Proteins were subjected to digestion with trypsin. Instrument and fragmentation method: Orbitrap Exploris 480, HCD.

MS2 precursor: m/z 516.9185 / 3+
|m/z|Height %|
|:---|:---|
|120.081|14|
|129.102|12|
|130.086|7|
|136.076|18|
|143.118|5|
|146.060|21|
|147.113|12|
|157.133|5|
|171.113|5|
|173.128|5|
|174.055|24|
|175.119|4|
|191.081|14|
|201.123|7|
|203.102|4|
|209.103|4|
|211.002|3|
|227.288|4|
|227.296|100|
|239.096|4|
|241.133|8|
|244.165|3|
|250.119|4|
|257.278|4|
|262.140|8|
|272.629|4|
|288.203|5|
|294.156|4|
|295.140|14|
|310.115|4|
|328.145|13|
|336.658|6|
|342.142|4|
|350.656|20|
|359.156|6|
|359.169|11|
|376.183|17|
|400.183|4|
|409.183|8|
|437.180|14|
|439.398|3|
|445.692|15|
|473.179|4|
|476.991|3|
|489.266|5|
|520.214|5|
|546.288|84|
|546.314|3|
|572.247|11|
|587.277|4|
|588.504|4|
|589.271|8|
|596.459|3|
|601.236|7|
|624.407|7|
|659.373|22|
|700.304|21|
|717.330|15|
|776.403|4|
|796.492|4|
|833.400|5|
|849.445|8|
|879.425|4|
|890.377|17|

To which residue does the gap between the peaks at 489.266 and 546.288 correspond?
The difference is 57.022, which corresponds to glycine (G), residue mass 57.021.

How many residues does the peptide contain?
Its length is 13 residues.

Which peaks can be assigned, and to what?
y1 147.113
y2 262.140
y3 376.183
y4 489.266
y5 546.288
y6 659.373
y7 849.445
b3 294.156
b4 409.183
b5 572.247
b6 700.304
b6++ 350.656
b7 890.377
b7++ 445.692
y1-NH3 130.086
y3-NH3 359.156
b6-NH3++ 342.142
b7-NH3++ 437.180
a2 129.102
IG-CO internal 143.118
IG internal 171.113
GHD internal 310.115
GLND internal 400.183
GHDY internal 473.179
immonium Y 136.076

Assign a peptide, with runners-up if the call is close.
1. VGHDYQW[Trp->Kynurenin]IGLNDK (fairly confident)

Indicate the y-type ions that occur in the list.
y1, y2, y3, y4, y5, y6 and y7.

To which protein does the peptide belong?
Versican core protein (VCAN, P13611), residues 3219 to 3231.